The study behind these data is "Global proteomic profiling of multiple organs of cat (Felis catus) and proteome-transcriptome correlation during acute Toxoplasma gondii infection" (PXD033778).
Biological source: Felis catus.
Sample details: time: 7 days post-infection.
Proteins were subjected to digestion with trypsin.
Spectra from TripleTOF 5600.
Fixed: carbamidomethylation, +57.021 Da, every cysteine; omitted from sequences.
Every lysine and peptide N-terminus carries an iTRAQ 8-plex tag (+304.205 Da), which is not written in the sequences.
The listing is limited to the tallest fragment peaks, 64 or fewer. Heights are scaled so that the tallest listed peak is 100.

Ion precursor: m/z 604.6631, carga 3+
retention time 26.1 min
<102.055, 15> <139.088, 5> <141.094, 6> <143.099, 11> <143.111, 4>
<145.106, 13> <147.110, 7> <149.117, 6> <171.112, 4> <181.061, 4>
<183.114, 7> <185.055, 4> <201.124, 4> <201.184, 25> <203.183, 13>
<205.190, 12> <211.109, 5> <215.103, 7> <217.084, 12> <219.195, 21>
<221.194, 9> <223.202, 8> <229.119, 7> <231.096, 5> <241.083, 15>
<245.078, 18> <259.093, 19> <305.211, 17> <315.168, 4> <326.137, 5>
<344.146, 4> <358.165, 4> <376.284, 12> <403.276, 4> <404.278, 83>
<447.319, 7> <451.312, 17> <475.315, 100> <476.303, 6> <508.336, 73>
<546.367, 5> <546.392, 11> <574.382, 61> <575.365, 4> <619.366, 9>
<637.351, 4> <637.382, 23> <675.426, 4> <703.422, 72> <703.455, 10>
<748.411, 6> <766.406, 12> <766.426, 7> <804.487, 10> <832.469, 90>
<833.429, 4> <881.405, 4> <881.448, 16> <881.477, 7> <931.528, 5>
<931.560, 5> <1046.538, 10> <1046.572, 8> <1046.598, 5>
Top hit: VAVEEVDEEGK
Estimated probability: 99%
PTMs: only the fixed ones
Formula: C64[13C]14H130N18[15N]2O28
Monoisotopic mass: 1810.9774 Da
Explained intensity: 69%
Backbone bonds with an ion: 10 of 10
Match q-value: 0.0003
Species: Felis catus
Order not fixed by the main ion series: none
Labelled peaks: 451.312 y(1), 508.336 y(2), 637.382 y(3), 766.426 y(4), 881.448 y(5), 404.278 b(1), 475.315 b(2), 574.382 b(3), 703.422 b(4), 832.469 b(5), 931.528 b(6), 1046.572 b(7), 619.366 y(3)-18, 748.411 y(4)-18, 376.284 a(1), 447.319 a(2), 546.392 a(3), 675.426 a(4), 171.112 int AV, 201.124 int VE-28, 215.103 int VD, 229.119 int VE, 231.096 int EE-28, 259.093 int EE, 102.055 imm(E), 305.211 tag ion